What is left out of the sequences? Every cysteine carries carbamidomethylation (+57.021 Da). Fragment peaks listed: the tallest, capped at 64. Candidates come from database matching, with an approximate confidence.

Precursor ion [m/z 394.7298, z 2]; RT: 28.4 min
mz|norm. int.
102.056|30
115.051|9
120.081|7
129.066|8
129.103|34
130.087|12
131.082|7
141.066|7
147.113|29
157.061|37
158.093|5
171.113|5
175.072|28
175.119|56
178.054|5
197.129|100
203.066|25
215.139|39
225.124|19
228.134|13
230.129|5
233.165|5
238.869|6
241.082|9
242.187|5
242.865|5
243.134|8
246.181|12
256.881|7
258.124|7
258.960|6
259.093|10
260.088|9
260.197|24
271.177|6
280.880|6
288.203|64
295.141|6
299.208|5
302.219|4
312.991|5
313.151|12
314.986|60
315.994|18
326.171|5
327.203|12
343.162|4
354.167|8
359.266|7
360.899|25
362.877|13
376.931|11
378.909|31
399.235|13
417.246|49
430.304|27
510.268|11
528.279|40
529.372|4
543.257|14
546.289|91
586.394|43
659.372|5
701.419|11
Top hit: SDGVAVLK [0.99]
Modified residues: none
Monoisotopic mass: 787.4440 Da
Share of listed intensity explained: 21%
Neutral mass: 787.445 Da
Specificity: one end was not made by the enzyme
Residues whose order the peaks leave open: none
Explained peaks:
y6+: 586.394
y1-H2O+: 129.103
y1+: 147.113
a2+: 175.072
y4+: 430.304
b2+: 203.066
y2+: 260.197
y1-NH3+: 130.087
y7+: 701.419
b3+: 260.088
y3+: 359.266
y2-H2O+: 242.187
y5+: 529.372

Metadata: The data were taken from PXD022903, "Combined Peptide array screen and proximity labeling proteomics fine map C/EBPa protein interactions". Sample source (organism): Homo sapiens. Sample details: strain: NB4; material: cells; extract: neutravidin pulldown of biotinylated proteins; method: BioID, label-free DDA, Q Exactive HF-X. Proteolysis: trypsin. Fragmentation technique: HCD.